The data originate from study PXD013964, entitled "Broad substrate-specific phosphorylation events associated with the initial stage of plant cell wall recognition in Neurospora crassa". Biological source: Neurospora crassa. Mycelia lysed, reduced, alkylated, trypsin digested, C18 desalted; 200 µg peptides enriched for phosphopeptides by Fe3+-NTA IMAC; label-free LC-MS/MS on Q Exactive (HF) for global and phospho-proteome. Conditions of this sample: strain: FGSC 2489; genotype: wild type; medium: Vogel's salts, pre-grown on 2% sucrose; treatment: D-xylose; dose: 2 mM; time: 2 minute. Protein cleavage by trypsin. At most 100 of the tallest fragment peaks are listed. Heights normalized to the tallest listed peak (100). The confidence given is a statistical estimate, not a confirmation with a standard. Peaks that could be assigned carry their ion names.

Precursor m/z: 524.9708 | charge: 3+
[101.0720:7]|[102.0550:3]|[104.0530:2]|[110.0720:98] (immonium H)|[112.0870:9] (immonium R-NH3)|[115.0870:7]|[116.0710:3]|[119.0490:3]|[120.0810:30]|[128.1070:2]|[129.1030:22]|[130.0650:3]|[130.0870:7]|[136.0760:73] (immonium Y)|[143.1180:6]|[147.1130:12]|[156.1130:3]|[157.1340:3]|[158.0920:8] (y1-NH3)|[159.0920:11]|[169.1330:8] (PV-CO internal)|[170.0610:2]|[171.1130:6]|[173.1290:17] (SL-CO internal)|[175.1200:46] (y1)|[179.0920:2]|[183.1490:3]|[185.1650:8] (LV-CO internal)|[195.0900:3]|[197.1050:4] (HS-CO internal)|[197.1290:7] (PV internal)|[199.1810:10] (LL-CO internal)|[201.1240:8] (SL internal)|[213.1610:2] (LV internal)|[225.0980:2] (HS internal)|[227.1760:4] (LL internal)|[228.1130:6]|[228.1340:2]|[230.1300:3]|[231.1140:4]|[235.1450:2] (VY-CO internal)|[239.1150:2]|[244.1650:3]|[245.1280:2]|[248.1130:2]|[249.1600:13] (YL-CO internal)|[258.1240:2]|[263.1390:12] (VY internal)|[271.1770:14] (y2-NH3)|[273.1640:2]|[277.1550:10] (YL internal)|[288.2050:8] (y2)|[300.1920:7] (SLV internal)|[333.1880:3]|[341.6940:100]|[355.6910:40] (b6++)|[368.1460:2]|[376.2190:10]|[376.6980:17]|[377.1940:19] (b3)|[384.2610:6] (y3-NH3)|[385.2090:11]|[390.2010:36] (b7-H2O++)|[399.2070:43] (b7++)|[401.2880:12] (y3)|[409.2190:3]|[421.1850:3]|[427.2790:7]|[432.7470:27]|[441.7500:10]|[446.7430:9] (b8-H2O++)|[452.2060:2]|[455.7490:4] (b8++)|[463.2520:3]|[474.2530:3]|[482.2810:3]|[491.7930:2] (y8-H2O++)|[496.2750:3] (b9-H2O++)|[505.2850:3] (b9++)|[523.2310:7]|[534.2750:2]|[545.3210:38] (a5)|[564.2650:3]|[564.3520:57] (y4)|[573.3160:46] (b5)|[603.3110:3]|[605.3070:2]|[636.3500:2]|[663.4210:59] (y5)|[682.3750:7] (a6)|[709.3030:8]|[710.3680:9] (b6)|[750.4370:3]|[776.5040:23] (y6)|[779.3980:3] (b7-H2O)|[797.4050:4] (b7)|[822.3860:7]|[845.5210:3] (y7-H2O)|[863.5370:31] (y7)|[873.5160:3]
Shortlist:
- YGRPVHSLVYLLR | 99%
Modified residues: none
Calculated monoisotopic mass: 1571.8936 Da
Precursor mass error: -1.9 ppm
Share of listed intensity explained: 67%
Bond coverage: 9 of 12
Observed mass: 1571.891 Da